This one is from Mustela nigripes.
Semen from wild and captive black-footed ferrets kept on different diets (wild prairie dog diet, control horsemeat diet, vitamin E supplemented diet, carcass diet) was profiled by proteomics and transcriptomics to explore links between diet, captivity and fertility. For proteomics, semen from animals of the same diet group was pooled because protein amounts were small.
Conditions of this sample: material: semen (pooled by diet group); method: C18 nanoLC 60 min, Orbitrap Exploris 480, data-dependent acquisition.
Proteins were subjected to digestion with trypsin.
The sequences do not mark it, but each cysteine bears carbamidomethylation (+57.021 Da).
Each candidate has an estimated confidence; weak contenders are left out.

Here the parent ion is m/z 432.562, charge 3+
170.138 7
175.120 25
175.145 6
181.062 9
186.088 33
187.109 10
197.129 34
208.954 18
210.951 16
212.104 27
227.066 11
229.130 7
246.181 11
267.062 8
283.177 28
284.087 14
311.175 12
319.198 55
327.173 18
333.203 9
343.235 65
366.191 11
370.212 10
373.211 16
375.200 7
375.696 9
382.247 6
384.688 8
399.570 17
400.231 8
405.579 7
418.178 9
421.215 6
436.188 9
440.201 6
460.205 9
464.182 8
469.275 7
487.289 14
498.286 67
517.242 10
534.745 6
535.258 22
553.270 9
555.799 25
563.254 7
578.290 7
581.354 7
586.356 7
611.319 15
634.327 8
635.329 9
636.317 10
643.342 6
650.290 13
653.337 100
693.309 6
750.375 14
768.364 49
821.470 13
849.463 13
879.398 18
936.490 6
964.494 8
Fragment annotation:
* 246.181 = y2 +VK
* 343.235 = y3 +P
* 643.342 = y6 +GQD
* 498.286 = y9^2 +PVR
* 555.799 = y10^2 +D
* 186.088 = b2 +GQ
* 653.337 = b6
* 327.173 = b6^2
* 611.319 = y11-17^2
* 284.087 = b3-17
* 635.329 = b6-18
* 636.317 = b6-17
* 517.242 = b10-17^2
Candidates: {"GQDPVRGQDPVK": "very high, 99%"}
Molecular formula: C54H90N18O19 | Explained intensity: 37% | Bonds covered: 5 of 11 | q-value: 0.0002 | Observed mass: 1294.664 Da | Order taken from the database: G1-Q2, P4-R6, G7-D9, V11-K12